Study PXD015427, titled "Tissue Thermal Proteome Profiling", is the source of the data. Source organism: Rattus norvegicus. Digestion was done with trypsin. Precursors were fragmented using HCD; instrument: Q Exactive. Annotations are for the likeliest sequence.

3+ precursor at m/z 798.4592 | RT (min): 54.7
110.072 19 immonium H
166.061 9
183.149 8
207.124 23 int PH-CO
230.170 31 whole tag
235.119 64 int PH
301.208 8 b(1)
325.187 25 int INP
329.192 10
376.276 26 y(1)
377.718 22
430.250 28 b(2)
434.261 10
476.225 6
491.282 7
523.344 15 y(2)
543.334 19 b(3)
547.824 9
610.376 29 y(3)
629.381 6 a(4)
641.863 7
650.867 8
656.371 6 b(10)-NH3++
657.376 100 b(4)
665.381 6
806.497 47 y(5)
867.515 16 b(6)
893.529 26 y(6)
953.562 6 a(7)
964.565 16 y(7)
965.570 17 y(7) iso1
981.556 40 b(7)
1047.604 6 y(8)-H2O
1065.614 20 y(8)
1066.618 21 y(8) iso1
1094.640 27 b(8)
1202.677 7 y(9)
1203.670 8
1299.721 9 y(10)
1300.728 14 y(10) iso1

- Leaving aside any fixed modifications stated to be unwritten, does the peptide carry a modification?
  Yes, the following: a TMT 6/10/11-plex tag on the N-terminus and a TMT 6/10/11-plex tag on K18.

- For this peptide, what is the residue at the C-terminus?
  Lysine (K).

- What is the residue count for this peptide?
  18 residues in total.

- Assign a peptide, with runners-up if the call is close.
  1. (+229.16)-AEINPLNLPHTASPVSFK(+229.16) (0.99)

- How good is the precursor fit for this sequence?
  Theory gives m/z 798.4580; the error is then +1.6 ppm.

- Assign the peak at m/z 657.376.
  The identity of the m/z 657.376 peak is b(4): the first 4 residues (AEIN), charge 1+.

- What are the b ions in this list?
  b1, b2, b3, b4, b6, b7 and b8.

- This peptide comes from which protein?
  Integrin alpha-2 (Itga2, A0A0G2K470), residues 1018 to 1035 (shared; other genes: 1).